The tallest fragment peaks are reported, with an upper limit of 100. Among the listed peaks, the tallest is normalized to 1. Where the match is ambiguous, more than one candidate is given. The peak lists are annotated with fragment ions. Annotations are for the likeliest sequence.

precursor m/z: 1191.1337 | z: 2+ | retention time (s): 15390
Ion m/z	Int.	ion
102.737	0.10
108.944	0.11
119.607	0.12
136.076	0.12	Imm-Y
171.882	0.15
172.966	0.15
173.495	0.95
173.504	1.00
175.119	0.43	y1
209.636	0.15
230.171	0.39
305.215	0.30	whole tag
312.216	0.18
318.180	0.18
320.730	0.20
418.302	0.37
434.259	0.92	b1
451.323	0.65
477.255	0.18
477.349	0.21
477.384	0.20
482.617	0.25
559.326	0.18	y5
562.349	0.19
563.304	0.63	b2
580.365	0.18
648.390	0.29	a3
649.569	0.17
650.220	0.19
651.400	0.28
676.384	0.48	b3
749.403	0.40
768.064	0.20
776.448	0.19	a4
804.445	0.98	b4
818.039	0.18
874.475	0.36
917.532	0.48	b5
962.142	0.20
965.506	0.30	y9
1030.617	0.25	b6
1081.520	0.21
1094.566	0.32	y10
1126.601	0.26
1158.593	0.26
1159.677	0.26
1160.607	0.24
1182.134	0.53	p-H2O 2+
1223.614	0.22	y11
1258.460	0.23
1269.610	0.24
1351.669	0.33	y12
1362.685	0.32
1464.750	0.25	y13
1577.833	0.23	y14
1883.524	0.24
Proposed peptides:
- (tmtpro)-EELQLLQEQ(deam)GSYVGEVVR, very likely, 85%
- (tmtpro)-EELQLLQ(deam)EQGSYVGEVVR, long shot, 10%
The peaks do not settle the modification site.
Modified residues: a TMTpro tag on the N-terminus and deamidation on Q9; Cleavages seen: 11 of 17; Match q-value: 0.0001; From protein: 26S proteasome regulatory subunit 8 (Psmc5, P62196); Species: Mus musculus; Measured neutral mass: 2380.253 Da; Stretches of unproven order: G10-V13, G14-V17

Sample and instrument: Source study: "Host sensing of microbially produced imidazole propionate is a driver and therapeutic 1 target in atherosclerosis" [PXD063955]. The sample originates from Mus musculus. Proteins were cut into peptides with trypsin. Instrument: Orbitrap Fusion; fragmentation: HCD.